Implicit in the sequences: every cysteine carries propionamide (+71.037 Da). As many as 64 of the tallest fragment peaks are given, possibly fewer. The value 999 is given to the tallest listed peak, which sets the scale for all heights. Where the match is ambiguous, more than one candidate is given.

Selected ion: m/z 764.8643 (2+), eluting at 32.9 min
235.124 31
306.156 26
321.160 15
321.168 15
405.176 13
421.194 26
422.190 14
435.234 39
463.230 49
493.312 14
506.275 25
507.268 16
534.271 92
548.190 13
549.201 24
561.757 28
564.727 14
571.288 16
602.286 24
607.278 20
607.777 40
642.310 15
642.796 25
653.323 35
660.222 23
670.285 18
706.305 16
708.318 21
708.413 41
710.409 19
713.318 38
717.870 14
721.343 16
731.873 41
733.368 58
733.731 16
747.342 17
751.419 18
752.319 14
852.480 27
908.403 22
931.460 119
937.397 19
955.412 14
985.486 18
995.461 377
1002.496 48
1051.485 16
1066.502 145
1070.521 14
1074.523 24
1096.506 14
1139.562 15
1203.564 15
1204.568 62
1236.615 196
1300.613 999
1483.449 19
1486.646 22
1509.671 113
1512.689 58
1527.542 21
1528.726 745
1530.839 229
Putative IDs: {"IDPHAPNEM(+15.99)LYGR": "90%"}
Error: +0.0 ppm
Explained intensity: 68%
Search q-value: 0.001
Protein match: Glutathione S-transferase LANCL1 (LANCL1, O43813)
Position in protein: 143-155
Organism: Homo sapiens
Order taken from the database: P6-R13
Identified fragments: 1300.61 is y11, 1528.73 is precursor, 995.46 is y8, 1236.62 is y11-CH4SO, 1066.50 is y9, 931.46 is y8-CH4SO, 534.27 is b5, 463.23 is b4, 1002.50 is y9-CH4SO, 435.23 is a4, 306.16 is PHA internal, 506.28 is a5, 602.29 is y10^2+, 708.32 is y12^2+, 1139.56 is y10-CH4SO, 1203.56 is y10

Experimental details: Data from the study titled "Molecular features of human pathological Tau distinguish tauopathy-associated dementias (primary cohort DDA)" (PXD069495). Source species: Homo sapiens. Sample conditions: material: cerebral cortex; clinical group: Alzheimer disease; extract: sarkosyl-insoluble fraction. Enzyme: trypsin. The peptides were measured on timsTOF Pro.